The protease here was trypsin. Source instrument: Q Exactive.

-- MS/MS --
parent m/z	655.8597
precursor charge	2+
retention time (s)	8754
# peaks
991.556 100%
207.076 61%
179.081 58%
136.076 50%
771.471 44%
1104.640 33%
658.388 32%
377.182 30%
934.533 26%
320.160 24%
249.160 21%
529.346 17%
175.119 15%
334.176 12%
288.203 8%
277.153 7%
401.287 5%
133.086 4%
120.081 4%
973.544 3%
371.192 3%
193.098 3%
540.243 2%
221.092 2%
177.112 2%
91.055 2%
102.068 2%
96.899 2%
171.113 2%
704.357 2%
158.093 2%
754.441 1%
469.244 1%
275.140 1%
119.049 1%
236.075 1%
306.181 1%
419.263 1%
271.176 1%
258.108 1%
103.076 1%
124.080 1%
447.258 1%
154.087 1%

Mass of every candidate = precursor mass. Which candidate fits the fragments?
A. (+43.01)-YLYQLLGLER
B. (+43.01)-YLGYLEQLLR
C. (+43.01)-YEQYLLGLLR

The answer is B, (+43.01)-YLGYLEQLLR. b and y ions with a match: 5 for A, 13 for B and 5 for C.

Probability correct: 85%
Peak annotations:
175.119: y(1)
288.203: y(2)
401.287: y(3)
529.346: y(4)
658.388: y(5)
771.471: y(6)
934.533: y(7)
991.556: y(8)
1104.640: y(9)
207.076: b(1)
320.160: b(2)
377.182: b(3)
540.243: b(4)
158.093: y(1)-NH3
271.176: y(2)-NH3
754.441: y(6)-NH3
973.544: y(8)-H2O
179.081: a(1)
171.113: internal-LG
193.098: internal-GY-CO
221.092: internal-GY
249.160: internal-YL-CO
258.108: internal-EQ
277.153: internal-YL
334.176: internal-LGY
371.192: internal-LEQ
447.258: internal-LGYL
136.076: Imm-Y